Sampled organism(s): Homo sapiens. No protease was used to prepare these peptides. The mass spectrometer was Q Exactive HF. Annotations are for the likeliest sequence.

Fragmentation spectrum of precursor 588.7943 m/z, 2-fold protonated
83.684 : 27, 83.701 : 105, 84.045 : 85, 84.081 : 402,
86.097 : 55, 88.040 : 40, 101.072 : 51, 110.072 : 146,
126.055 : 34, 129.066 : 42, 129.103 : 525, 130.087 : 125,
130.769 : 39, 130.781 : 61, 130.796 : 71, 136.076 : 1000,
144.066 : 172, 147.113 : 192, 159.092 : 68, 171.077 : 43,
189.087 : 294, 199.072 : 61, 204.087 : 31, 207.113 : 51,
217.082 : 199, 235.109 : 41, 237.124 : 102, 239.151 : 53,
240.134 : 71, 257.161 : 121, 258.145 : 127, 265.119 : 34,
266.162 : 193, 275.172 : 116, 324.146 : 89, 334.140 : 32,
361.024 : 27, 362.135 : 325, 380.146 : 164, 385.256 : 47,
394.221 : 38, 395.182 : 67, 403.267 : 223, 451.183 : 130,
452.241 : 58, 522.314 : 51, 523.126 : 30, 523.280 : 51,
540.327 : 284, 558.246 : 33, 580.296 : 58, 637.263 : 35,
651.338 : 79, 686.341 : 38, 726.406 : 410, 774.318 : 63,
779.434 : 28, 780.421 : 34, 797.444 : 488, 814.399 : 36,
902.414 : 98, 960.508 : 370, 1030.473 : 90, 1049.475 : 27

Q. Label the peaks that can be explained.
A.
imm(Q-NH3) 84.045
imm(K-NH3) 84.081
a1 88.040
imm(Q) 101.072
imm(H) 110.072
y1-H2O 129.103
y1-NH3 130.087
imm(Y) 136.076
y1 147.113
imm(W) 159.092
a2 189.087
b2-H2O 199.072
internal-YA-CO 207.113
b2 217.082
internal-YA 235.109
internal-TY-CO 237.124
y2-H2O 257.161
y2-NH3 258.145
internal-TY 265.119
internal-HK 266.162
y2 275.172
internal-WH 324.146
b3-H2O 362.135
b3 380.146
y3-H2O 385.256
internal-HKQ 394.221
internal-AWH 395.182
y3 403.267
b4 451.183
internal-WHK 452.241
y4-H2O 522.314
internal-AWHK 523.280
y4 540.327
internal-YAWH 558.246
b5 637.263
y5 726.406
b6 774.318
y6-NH3 780.421
y6 797.444
b7 902.414
y7 960.508
b8 1030.473

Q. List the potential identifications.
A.
#1 DTYAWHKQK [very strong, 99%]

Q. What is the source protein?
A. Phosphatidylinositol 3,4,5-trisphosphate 5-phosphatase 2 (INPPL1, O15357), residues 669 to 677.

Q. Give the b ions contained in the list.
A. b2, b3, b4, b5, b6, b7 and b8.

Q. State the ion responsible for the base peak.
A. m/z: 136.076 | Ion: imm(Y) | Description: the immonium ion of tyrosine

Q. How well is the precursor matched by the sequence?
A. Taking 588.7935 as the calculated m/z, the error equals +1.4 ppm.